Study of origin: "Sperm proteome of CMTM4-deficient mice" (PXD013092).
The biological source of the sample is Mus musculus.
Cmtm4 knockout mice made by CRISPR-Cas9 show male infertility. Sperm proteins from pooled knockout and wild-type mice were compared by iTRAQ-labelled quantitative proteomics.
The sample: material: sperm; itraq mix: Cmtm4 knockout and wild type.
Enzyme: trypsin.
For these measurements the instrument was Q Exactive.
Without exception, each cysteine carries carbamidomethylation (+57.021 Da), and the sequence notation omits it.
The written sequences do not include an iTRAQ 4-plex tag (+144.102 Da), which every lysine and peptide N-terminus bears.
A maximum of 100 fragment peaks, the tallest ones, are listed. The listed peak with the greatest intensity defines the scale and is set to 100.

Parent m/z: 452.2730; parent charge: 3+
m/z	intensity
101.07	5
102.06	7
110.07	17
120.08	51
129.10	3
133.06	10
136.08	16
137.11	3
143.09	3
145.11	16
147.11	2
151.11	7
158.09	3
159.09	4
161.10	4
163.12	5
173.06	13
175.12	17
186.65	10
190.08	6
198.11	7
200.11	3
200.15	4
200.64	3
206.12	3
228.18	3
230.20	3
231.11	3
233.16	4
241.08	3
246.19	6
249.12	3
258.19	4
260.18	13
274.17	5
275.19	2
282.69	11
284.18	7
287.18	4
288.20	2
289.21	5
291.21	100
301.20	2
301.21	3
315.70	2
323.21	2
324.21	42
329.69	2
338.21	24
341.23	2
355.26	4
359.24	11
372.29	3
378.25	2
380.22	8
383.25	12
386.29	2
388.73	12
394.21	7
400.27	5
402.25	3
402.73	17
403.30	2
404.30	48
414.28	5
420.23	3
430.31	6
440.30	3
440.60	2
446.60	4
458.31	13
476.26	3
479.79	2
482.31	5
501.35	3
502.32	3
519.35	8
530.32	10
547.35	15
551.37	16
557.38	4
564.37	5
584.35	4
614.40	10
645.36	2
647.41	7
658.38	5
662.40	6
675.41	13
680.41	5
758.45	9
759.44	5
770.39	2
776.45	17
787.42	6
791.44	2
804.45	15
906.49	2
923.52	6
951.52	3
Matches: {"RVFQEFIK": 0.99}
Modifications: only the fixed ones
Formula: C59[13C]6H103N15[15N]2O14
Theoretical neutral mass: 1353.8012 Da
Intensity explained: 53%
Organism: Mus musculus
Neutral mass: 1353.797 Da
Residues whose order the peaks leave open: none
Fragment matches: Q immonium = 101.07; E immonium = 102.06; F immonium = 120.08; whole tag = 145.11; b1^2 = 151.11; b2^2 = 200.64; b3^2 = 274.17; y1 = 291.21; b1 = 301.21; b4-NH3^2 = 329.69; b4^2 = 338.21; a2 = 372.29; b2-NH3 = 383.25; y2-H2O = 386.29; b5-NH3^2 = 394.21; b5^2 = 402.73; y2 = 404.30; p-NH3^3 = 446.60; b6^2 = 476.26; a3 = 519.35; b3-NH3 = 530.32; b3 = 547.35; y3 = 551.37; a4 = 647.41; b4-NH3 = 658.38; y4-H2O = 662.40; b4 = 675.41; y4 = 680.41; a5 = 776.45; b5-NH3 = 787.42; y5-NH3 = 791.44; b5 = 804.45; a6 = 923.52; b6 = 951.52